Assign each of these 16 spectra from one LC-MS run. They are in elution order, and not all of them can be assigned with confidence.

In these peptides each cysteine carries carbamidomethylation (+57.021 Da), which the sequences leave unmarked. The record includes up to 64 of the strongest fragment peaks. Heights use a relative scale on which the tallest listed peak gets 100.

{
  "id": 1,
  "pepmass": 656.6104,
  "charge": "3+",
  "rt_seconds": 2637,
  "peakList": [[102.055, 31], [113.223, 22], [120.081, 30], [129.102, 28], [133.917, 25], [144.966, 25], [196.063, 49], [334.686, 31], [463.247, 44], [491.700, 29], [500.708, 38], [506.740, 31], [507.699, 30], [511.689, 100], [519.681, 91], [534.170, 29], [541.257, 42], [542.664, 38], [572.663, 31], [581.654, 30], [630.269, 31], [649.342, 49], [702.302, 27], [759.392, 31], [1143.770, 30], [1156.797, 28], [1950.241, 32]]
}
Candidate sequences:
1) KLDDDDDDEEESVSQTK - 60%
Fragment assignments:
649.34: y6
463.25: y4
102.06: imm(E)
129.10: y1-H2O
702.30: b6

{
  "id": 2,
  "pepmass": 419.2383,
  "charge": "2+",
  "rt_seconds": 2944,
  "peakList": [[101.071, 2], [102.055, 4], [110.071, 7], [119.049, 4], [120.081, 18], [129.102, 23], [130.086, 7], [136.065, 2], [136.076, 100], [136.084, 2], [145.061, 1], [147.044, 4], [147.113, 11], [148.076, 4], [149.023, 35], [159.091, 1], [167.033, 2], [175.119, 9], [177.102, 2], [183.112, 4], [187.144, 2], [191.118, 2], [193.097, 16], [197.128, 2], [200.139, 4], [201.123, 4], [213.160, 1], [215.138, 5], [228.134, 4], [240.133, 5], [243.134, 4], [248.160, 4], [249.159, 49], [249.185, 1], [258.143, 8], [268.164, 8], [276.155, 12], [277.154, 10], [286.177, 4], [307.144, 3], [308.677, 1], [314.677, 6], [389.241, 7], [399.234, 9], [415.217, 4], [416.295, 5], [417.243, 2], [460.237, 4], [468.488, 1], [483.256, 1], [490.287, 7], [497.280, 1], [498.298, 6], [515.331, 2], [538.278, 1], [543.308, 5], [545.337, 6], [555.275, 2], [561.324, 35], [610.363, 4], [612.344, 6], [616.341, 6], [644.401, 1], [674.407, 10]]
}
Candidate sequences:
1) YLATIEK - 95%
2) YIATIEK - 5%
The I/L forms fit the peaks equally well.
Fragment assignments (first sequence):
136.08: imm(Y)
249.16: a2
561.32: y5
129.10: y1-H2O
276.16: y2
147.11: y1
277.15: b2
674.41: y6
258.14: y2-H2O
268.16: int LAT-H2O
389.24: y3
130.09: y1-NH3
490.29: y4
215.14: int TI
543.31: y5-H2O
286.18: int LAT
415.22: int ATIE
243.13: int IE
102.06: imm(E)
197.13: int TI-H2O
187.14: int TI-CO

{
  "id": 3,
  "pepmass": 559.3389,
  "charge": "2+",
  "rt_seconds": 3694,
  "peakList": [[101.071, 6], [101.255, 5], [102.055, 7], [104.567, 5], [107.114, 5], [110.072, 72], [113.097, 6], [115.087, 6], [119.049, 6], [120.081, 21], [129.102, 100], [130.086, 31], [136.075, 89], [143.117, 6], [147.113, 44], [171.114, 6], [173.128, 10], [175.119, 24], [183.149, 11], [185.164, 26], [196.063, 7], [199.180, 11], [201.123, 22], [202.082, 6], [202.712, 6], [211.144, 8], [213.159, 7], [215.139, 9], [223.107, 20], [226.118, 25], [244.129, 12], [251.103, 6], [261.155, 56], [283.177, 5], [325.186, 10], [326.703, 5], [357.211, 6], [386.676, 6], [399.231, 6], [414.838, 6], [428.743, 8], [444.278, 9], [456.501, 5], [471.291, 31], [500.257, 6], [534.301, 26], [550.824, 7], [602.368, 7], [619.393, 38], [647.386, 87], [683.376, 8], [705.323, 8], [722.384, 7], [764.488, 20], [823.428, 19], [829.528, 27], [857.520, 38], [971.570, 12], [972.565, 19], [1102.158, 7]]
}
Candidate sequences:
1) RYTIIPLNK - 98%
Fragment assignments:
129.10: y1-H2O
136.08: imm(Y)
647.39: b5
261.16: y2
147.11: y1
857.52: b7
619.39: a5
130.09: y1-NH3
471.29: y4
829.53: a7
534.30: b4
971.57: b8
244.13: y2-NH3
325.19: int PLN
550.82: p-NH3++
357.21: y3-NH3
Likely co-fragmented peptide: LERPPETPTVDPTVK, charge 3, m/z 560.30; its peaks: b3 399.23, y4 444.28, b6 722.38, b7 823.43

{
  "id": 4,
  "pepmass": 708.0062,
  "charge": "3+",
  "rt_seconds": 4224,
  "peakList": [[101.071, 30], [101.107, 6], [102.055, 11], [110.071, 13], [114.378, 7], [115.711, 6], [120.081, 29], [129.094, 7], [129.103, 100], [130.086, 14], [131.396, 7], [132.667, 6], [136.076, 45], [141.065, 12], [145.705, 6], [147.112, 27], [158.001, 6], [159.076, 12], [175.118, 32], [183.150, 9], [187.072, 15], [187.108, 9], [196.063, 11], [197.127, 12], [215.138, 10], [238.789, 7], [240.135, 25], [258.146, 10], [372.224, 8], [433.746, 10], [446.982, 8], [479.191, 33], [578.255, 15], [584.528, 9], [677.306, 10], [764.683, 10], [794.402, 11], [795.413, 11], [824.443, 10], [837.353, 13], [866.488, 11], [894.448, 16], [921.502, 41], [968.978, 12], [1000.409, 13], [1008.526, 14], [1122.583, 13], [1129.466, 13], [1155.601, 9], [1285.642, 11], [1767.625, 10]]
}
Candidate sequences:
1) ADVQRPQVVEYCVVCGDK - 90%
Fragment assignments:
129.10: y1-H2O
136.08: imm(Y)
479.19: y4
101.07: imm(Q)
147.11: y1
578.26: y5
187.07: b2
130.09: y1-NH3
837.35: y7
1000.41: y8
1122.58: b10
1129.47: y9
159.08: a2
1285.64: b11
102.06: imm(E)
795.41: b7
258.15: a3
101.11: imm(K)

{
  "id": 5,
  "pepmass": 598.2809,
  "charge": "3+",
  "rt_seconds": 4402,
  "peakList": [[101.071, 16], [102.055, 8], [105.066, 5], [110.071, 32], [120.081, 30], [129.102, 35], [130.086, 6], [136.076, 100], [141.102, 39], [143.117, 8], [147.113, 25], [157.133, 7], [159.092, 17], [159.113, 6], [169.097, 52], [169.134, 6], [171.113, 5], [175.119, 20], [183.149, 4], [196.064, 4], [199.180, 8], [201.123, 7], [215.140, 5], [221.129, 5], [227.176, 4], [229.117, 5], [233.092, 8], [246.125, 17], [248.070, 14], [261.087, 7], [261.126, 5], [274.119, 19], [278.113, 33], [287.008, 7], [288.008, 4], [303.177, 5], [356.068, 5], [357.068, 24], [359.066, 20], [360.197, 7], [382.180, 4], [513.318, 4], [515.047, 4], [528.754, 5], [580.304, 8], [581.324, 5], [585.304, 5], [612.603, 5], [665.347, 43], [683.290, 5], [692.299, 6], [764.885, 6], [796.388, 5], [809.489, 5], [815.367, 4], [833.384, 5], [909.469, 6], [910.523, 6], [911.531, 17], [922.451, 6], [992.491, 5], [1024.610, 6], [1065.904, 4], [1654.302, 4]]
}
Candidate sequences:
1) YNVSCIM(+15.99)IMPQHQR - 99%
Fragment assignments:
136.08: imm(Y)
665.35: y5
278.11: b2
110.07: imm(H)
175.12: y1
101.07: imm(Q)
261.09: b2-NH3
909.47: y7
796.39: y6
303.18: y2
585.30: y9++
528.75: y8++

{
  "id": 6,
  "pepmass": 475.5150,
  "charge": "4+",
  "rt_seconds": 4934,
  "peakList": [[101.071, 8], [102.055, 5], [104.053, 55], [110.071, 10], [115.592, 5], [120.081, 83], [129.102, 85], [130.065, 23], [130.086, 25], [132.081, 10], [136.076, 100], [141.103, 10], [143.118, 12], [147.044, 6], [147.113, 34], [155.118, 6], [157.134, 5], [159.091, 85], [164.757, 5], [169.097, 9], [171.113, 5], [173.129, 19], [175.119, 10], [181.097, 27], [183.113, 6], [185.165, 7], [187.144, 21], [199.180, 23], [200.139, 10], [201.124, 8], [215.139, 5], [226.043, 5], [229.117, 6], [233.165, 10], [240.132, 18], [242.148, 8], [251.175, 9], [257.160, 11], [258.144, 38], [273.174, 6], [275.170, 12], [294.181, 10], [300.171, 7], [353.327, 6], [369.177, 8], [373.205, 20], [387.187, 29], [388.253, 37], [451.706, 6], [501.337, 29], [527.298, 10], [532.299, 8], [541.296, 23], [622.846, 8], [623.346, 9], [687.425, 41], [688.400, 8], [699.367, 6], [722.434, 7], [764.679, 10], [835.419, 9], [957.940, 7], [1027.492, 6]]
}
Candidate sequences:
1) KEEPSKPATLMWLIQK - 99%
Fragment assignments:
129.10: y1-H2O
159.09: imm(W)
104.05: imm(M)
687.43: y5
258.14: b2
388.25: y3
147.11: y1
501.34: y4
387.19: b3
130.09: y1-NH3
541.30: b10++
240.13: b2-H2O
275.17: y2
257.16: y2-H2O
251.18: y4++
369.18: b3-H2O
532.30: b10-H2O++
101.07: imm(Q)
699.37: b6
102.06: imm(E)

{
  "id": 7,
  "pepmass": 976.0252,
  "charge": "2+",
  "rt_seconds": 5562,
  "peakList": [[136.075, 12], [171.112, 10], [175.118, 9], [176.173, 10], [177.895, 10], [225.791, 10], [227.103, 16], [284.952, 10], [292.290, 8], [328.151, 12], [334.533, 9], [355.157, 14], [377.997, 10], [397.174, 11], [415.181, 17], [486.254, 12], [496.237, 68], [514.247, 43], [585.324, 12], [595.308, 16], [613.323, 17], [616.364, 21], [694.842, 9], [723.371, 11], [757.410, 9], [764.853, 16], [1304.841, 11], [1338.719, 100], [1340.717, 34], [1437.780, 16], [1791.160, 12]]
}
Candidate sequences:
1) TPESVVPTGPELQPLTSAK - 90%
Fragment assignments:
1338.72: y13
496.24: b5-H2O
514.25: b5
616.36: y6
613.32: b6
415.18: b4
227.10: int PE
595.31: b6-H2O
1437.78: y14
585.32: a6
486.25: a5
328.15: b3
397.17: b4-H2O
171.11: a2

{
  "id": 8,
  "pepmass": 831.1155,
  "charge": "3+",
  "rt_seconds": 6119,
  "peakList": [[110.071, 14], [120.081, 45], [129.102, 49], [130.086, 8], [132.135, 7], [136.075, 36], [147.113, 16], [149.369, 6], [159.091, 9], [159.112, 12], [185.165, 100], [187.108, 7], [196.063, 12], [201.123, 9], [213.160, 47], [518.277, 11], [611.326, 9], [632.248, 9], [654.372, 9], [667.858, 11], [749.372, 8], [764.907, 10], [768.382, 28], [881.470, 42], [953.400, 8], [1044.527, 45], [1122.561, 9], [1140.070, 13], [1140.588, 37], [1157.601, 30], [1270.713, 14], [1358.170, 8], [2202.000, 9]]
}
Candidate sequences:
1) IVSVDKQHQWLLYLSNSGYLK - 90%
Fragment assignments:
185.17: a2
129.10: y1-H2O
213.16: b2
1044.53: y9
881.47: y8
1140.59: y10-NH3
136.08: imm(Y)
1157.60: y10
768.38: y7
147.11: y1
110.07: imm(H)
1270.71: y11
1140.07: y19++
159.11: int VS-CO
667.86: b11++
518.28: b9++
159.09: imm(W)
201.12: int LS
611.33: b10++
130.09: y1-NH3
187.11: int VS

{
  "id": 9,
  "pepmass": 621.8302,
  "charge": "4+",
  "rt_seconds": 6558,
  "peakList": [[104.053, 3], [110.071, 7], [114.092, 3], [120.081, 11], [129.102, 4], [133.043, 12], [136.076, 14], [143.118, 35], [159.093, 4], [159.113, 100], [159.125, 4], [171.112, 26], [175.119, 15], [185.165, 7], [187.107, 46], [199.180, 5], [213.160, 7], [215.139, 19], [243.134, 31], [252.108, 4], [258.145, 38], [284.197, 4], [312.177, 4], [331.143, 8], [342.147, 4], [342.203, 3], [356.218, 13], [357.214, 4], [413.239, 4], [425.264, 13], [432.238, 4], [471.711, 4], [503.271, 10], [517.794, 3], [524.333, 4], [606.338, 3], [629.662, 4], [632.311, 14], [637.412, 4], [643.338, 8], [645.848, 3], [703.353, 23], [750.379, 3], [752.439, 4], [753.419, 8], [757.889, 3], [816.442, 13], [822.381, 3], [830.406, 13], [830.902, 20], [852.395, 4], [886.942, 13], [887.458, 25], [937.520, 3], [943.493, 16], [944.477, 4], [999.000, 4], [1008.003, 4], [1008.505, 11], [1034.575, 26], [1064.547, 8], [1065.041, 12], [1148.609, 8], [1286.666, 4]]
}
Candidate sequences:
1) SVAVLELICDVHNPGQDLVIHR - 99%
Fragment assignments:
159.11: a2
187.11: b2
258.15: b3
243.13: int LE
1034.58: y9
830.90: y14++ 13C
215.14: int LE-CO
943.49: y16++
175.12: y1
830.41: y14++
356.22: int LEL
425.26: y3
886.94: y15++
133.04: imm(C(cam))
1065.04: y18++ 13C
1064.55: y18++
643.34: y11++
1148.61: y10
110.07: imm(H)
213.16: int VL
185.17: int VL-CO
432.24: y7-NH3++
1008.00: y17++
413.24: int AVLE
524.33: y4
637.41: y5
312.18: y2
357.21: b4
752.44: y6
284.20: int AVL
252.11: int HN
999.00: y17-H2O++
517.79: y9++
937.52: y8
750.38: y13++
342.20: int VLE
Likely co-fragmented peptide: AVCMLSNTTAIAEAWAR, charge 3, m/z 622.31; its peaks: b2 171.11, b3 331.14, y4 503.27, y5 632.31, y6 703.35

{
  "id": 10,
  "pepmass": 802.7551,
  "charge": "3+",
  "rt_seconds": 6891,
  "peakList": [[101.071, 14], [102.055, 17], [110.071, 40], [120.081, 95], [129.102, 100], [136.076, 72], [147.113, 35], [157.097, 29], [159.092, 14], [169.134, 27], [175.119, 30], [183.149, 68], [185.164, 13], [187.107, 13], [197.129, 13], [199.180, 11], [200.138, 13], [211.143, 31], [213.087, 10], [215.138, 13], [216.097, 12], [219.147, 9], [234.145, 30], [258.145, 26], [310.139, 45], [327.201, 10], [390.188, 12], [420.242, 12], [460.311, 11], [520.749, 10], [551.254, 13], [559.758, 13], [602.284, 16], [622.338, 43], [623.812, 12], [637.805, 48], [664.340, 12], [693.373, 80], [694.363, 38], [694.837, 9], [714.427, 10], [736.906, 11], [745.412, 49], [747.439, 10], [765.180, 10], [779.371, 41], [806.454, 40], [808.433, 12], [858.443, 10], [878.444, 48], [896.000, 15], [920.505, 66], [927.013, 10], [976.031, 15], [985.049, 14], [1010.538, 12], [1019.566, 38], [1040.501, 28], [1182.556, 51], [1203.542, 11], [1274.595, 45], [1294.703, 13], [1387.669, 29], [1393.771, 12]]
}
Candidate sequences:
1) GVTEDDGRPIYALVNLATTSVSK - 99%
Fragment assignments:
129.10: a2
693.37: y7
136.08: imm(Y)
183.15: int PI-CO
920.51: y9
637.81: b12++
1274.60: b12
622.34: y6
806.45: y8
1019.57: y10
147.11: y1
211.14: int PI
234.15: y2
157.10: b2
1387.67: b13
1040.50: b10
258.15: b3
102.06: imm(E)
602.28: b11++
187.11: int SV
420.24: y4
1010.54: y19++
1203.54: b11
520.75: b10++
327.20: int LVN

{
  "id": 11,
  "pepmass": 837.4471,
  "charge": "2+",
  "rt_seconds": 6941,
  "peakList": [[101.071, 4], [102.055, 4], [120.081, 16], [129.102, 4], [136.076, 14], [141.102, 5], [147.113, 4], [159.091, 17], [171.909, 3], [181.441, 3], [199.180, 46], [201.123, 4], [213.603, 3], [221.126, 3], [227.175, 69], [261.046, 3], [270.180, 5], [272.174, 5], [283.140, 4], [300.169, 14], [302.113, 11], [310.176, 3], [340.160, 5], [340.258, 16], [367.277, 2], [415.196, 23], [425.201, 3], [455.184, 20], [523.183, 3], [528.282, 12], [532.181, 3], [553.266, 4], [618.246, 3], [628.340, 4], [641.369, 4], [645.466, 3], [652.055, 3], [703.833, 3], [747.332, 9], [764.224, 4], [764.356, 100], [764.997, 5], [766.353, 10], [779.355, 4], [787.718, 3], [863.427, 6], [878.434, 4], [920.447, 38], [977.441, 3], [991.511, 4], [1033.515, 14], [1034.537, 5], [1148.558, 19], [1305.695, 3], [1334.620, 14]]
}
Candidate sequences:
1) IILWDIGVPNQDYK - 99%
Fragment assignments:
764.36: y6
227.18: b2
199.18: a2
920.45: y8
415.20: int LWD
455.18: int PNQD
1148.56: y10
159.09: imm(W)
340.26: b3
300.17: int LW
1033.52: y9
1334.62: y11
136.08: imm(Y)
528.28: int ILWD
302.11: int WD
747.33: y6-NH3
863.43: y7
340.16: int PNQ
270.18: int IGV
272.17: int LW-CO
147.11: y1
129.10: y1-H2O
641.37: b5
101.07: imm(Q)
553.27: y4
425.20: y3
618.25: int PNQDY
310.18: y2

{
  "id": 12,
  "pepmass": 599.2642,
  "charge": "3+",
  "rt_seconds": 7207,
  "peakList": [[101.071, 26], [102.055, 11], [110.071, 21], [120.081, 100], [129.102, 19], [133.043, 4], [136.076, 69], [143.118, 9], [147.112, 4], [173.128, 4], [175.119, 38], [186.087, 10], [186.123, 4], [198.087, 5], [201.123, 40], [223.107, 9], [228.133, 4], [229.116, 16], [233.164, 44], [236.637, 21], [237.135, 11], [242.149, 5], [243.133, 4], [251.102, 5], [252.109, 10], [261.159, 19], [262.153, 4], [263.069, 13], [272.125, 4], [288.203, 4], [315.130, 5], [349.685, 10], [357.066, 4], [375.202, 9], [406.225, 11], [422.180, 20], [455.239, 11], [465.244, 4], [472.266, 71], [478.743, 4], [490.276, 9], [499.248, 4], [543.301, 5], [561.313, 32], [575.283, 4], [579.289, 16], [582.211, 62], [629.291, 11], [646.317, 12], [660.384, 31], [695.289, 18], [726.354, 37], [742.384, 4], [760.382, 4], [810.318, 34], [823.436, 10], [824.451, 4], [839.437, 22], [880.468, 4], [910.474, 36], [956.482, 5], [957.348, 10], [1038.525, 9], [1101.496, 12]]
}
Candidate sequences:
1) DLVHNFLM(+15.99)DLCCSR - 90%
Fragment assignments:
120.08: imm(F)
582.21: y4
233.16: int FL-CO
201.12: a2
175.12: y1
726.35: b6
810.32: y6
839.44: b7
110.07: imm(H)
422.18: y3
261.16: int FL
695.29: y5
579.29: b5
229.12: b2
263.07: int M(+15.99)D
1101.50: b9
237.14: int VH
252.11: int HN
957.35: y7
375.20: int NFL
133.04: imm(C(cam))
262.15: y2
465.24: b4

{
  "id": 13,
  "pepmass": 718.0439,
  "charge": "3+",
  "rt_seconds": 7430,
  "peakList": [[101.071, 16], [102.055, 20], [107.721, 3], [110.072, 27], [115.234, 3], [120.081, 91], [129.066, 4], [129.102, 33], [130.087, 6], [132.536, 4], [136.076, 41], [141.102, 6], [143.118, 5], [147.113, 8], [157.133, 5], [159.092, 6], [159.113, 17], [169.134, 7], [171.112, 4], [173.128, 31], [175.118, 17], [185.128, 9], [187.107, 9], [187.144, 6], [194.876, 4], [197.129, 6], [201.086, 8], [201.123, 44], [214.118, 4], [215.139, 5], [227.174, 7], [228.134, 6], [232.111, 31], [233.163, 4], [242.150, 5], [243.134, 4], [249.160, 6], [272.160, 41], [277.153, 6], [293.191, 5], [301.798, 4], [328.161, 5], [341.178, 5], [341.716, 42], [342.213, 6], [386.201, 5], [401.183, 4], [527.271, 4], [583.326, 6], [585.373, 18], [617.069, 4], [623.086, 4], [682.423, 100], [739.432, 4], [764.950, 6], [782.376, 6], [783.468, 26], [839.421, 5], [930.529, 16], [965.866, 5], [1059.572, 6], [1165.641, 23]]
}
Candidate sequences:
1) SLALSATSSGFAEFTPPSILR - 90%
Fragment assignments:
682.42: y6
120.08: imm(F)
201.12: b2
341.72: y6++
272.16: b3
173.13: a2
783.47: y7
102.06: imm(E)
585.37: y5
175.12: y1
930.53: y8
185.13: int LA
201.09: int AE
227.17: int IL
1059.57: y9
157.13: int LA-CO
293.19: y5++

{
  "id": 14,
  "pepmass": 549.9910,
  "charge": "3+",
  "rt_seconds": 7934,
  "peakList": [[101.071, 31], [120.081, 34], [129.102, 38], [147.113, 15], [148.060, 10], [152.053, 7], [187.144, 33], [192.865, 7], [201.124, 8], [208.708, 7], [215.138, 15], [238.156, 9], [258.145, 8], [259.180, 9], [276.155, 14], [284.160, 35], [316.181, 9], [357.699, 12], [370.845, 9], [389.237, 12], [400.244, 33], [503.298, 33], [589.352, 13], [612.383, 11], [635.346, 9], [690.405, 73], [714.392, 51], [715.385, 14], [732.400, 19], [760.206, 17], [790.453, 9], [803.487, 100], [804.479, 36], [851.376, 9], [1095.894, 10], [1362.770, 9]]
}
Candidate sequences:
1) KNFIQTILTSLIEK - 99%
Fragment assignments:
803.49: y7
690.41: y6
714.39: b6-H2O
129.10: y1-H2O
120.08: imm(F)
503.30: b4
187.14: int TI-CO
101.07: imm(Q)
732.40: b6
215.14: int TI
147.11: y1
276.16: y2
715.39: b6-NH3
589.35: y5
357.70: b6-H2O++
389.24: y3
316.18: b5++
258.15: y2-H2O
201.12: int SL

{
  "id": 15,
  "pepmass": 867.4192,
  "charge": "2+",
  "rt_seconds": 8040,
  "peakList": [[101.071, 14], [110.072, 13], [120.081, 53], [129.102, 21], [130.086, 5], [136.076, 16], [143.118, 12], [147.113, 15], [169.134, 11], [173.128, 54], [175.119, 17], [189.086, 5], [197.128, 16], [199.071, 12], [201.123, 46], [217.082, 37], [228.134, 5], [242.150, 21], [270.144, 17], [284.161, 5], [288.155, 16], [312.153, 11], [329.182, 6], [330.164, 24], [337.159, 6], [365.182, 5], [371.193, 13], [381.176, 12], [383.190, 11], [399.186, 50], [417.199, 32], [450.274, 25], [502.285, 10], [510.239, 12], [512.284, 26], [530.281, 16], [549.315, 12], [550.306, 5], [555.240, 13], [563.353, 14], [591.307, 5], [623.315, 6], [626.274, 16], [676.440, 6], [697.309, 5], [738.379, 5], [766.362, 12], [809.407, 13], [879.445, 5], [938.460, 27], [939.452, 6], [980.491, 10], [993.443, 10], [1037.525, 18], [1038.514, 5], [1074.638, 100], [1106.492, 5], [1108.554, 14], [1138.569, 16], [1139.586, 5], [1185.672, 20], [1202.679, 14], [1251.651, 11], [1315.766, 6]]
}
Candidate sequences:
1) (-17.03)-QIGTGDAAVEAFSELSR - 99%
Fragment assignments:
120.08: imm(F)
417.20: int SELS
938.46: y8
330.16: int SEL
242.15: int AAV
1037.53: y9
175.12: y1
197.13: a2
626.27: b7
101.07: imm(Q)
1108.55: y10
555.24: b6
809.41: y7
371.19: int AAVE
312.15: int SEL-H2O
383.19: b4
329.18: int IGTG
738.38: y6
591.31: y5
697.31: b8
365.18: b4-H2O
Likely co-fragmented peptide: AQHIVPCTISQLLSATLTDEVFR, charge 3, m/z 867.12; its peaks: b3 337.16, b5 549.32, y10 1138.57, y11 1251.65

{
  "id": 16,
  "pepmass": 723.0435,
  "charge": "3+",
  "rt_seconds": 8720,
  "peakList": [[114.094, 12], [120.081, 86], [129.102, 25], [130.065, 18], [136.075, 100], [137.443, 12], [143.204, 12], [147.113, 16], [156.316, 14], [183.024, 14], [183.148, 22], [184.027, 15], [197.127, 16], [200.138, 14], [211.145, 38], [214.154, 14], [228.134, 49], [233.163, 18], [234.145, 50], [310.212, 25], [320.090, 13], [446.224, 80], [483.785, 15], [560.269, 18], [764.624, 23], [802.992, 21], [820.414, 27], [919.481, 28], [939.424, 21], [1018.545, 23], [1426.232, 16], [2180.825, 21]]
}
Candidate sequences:
1) LNYAQWYPIVVFLNPDSK - 99%
Fragment assignments:
136.08: imm(Y)
120.08: imm(F)
446.22: y4
234.15: y2
228.13: b2
211.15: int PI
919.48: y8
820.41: y7
310.21: int PIV
129.10: y1-H2O
1018.55: y9
183.15: int PI-CO
939.42: b7
560.27: y5
147.11: y1
200.14: a2

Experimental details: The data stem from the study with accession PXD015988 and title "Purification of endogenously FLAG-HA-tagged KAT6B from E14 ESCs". Sample species: Mus musculus. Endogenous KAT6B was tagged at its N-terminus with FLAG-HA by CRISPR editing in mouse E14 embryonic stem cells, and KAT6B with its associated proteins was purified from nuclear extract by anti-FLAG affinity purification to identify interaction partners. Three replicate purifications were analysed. Conditions of this sample: strain: E14 embryonic stem cells; material: nuclear extract; genotype: endogenous N-terminal FLAG-HA-tagged Kat6b; treatment: FLAG affinity purification, bait KAT6B; extract: anti-FLAG pull-down eluate, in-gel trypsin digest. The proteins were cleaved with trypsin. Setup: Orbitrap Fusion Lumos, HCD.